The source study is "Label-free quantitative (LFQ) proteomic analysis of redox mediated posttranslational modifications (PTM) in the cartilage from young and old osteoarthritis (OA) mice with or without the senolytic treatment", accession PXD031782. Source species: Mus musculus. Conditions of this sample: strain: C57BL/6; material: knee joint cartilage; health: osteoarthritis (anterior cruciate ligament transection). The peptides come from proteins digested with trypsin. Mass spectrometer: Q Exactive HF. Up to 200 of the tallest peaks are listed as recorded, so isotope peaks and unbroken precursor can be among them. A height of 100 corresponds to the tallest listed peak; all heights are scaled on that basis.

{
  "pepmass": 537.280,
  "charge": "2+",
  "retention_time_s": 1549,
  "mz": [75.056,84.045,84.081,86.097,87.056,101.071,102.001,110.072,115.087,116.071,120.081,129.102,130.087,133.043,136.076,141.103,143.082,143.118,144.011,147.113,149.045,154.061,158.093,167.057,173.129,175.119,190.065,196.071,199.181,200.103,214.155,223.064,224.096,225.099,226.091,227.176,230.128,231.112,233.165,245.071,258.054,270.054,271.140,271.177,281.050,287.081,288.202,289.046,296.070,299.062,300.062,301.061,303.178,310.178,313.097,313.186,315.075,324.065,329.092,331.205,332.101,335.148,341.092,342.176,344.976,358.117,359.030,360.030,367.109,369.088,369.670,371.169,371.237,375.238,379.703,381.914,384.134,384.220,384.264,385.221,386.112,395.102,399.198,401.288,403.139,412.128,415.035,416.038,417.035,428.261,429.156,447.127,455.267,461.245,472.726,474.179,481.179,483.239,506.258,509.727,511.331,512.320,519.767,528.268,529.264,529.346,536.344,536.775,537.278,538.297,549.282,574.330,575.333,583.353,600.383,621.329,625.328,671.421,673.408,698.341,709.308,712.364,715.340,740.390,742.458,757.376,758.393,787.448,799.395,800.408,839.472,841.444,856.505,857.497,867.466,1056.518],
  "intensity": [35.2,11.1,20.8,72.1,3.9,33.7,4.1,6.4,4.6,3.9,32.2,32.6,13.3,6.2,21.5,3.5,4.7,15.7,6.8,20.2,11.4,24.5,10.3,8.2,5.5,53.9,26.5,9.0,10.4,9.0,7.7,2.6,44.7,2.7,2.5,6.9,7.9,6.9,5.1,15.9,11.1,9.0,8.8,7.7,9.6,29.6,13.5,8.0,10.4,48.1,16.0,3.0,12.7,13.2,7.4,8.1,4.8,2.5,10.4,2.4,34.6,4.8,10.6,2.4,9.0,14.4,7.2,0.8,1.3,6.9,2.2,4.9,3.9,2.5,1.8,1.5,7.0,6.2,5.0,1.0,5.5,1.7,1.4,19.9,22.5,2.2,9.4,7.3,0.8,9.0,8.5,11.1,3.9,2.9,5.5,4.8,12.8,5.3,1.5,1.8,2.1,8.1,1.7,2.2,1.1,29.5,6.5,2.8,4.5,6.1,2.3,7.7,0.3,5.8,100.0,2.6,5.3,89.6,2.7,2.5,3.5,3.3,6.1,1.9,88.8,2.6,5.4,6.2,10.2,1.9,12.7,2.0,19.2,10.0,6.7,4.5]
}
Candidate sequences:
1. (+57.02)-C(+57.02)NAAAQLIR 90%
Formula: C43H76N16O14S | Monoisotopic mass: 1072.5448 Da | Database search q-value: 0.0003 | Protein's organism: Mus musculus | Precursor neutral mass: 1072.545 Da
Fragment matches:
- 84.045: immonium Q-NH3
- 86.097: immonium L/I
- 87.056: immonium N
- 101.071: immonium Q
- 115.087: int(AA-CO)
- 133.043: immonium C(cam)
- 143.082: int(AA)
- 158.093: y1-NH3
- 175.119: y1
- 190.065: a1
- 199.181: int(LI-CO)
- 200.103: int(AQ)
- 227.176: int(LI)
- 271.140: int(AAQ)
- 271.177: y2-NH3
- 288.202: y2
- 313.186: int(AQL)
- 315.075: b2-NH3
- 332.101: b2
- 342.176: int(AAAQ)
- 384.264: y3-NH3
- 386.112: b3-NH3
- 401.288: y3
- 403.139: b3
- 474.179: b4
- 512.320: y4-NH3
- 529.346: y4
- 537.278: precursor 2+
- 583.353: y5-NH3
- 600.383: y5
- 671.421: y6
- 742.458: y7
- 839.472: y8-NH3
- 856.505: y8